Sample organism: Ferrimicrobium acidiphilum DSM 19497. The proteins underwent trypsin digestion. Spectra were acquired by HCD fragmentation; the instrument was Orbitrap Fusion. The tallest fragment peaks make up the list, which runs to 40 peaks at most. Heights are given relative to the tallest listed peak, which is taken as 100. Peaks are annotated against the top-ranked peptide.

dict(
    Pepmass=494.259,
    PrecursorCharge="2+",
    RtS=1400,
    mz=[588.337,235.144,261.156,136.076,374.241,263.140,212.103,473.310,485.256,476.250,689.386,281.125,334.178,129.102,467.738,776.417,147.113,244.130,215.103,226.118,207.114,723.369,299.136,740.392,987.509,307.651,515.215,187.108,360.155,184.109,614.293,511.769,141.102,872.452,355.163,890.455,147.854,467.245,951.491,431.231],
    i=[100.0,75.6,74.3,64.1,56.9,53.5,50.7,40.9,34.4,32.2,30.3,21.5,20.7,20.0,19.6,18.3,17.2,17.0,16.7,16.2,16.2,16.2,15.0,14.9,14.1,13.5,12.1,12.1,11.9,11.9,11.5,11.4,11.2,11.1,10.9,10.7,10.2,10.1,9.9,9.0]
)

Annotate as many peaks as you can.
y1-H2O (129.102), y1 (147.113), a2 (184.109), int(DV-CO) (187.108), b2 (212.103), int(DV) (215.103), y2-NH3 (244.130), y2 (261.156), b3-H2O (281.125), b3 (299.136), y3 (374.241), y4 (473.310), p-H2O²⁺ (485.256), b5 (515.215), y5 (588.337), y6 (689.386), y7 (776.417), y8-H2O (872.452), y8 (890.455), p (987.509)

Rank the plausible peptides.
PNSTDVINK [0.99]